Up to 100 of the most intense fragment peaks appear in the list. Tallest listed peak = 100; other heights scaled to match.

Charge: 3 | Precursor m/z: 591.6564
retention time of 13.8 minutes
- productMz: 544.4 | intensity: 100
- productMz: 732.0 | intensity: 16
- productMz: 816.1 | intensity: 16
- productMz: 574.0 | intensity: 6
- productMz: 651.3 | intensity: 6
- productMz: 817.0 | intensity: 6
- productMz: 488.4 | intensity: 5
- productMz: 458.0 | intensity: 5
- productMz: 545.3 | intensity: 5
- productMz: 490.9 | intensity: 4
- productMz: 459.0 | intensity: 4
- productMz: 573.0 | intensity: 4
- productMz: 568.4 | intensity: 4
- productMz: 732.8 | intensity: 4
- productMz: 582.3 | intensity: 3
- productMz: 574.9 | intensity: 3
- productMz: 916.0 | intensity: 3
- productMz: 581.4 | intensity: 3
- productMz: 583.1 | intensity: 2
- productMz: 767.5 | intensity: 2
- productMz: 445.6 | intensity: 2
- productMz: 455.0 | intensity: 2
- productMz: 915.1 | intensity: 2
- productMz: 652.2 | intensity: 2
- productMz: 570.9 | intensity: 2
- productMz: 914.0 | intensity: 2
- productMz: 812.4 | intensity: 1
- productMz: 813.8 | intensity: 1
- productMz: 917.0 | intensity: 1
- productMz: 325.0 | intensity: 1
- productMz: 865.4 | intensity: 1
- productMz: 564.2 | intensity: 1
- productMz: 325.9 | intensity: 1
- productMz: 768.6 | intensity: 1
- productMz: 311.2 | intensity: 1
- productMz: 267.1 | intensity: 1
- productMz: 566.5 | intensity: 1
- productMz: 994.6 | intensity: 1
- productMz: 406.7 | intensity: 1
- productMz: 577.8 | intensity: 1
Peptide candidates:
* AAPAPAKEEEKPAPAPAK - fairly confident
Modifications: none; Elemental formula: C79H129N21O25; Precursor mass error: +0.3 ppm; Intensity explained: 62%; Bonds covered: 4 of 17; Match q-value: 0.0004; Protein: Uncharacterized protein (CHLRE_11g478800v5, A0A2K3D8I4); Location: 587-604
Matched peaks:
651.3 → y7
732.0 → y14^2+
767.5 → y15^2+
816.1 → y16^2+
544.4 → y16^3+
652.2 → y7 isotope

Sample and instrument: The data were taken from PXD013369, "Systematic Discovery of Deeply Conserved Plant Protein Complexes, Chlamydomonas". This one is from Chlamydomonas reinhardtii. Recorded for this sample: run type: fraction series; material: whole cells; fraction: 50. Proteolysis: trypsin. MS2 fragmentation method: CID. Expect fragment mass errors of up to 0.5 m/z.